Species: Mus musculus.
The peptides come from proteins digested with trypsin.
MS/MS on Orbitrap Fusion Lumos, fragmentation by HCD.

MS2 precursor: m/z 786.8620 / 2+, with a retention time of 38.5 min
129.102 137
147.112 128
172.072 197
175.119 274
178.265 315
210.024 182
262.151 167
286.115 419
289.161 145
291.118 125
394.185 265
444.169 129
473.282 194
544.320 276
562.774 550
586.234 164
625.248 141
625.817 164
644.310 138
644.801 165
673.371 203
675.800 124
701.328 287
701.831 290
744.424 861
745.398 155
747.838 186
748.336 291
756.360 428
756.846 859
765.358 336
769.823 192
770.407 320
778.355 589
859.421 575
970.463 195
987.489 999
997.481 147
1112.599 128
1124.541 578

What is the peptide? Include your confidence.
(+43.01)-QNYHQDAEAAINR, probability 0.90

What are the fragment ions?
175.119 = y(1), 289.161 = y(2), 473.282 = y(4), 544.320 = y(5), 673.371 = y(6), 859.421 = y(8), 987.489 = y(9), 1124.541 = y(10), 562.774 = y(10)(2+), 644.310 = y(11)(2+), 701.328 = y(12)(2+), 172.072 = b(1), 286.115 = b(2), 586.234 = b(4), 970.463 = y(9)-NH3, 778.355 = parent-NH3(2+), 444.169 = internal QDAE, 701.831 = y(12)(2+) isotope

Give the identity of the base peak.
mz=987.489; ion=y(9); description=the last 9 residues (QDAEAAINR), charge 1+

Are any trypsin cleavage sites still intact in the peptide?
None.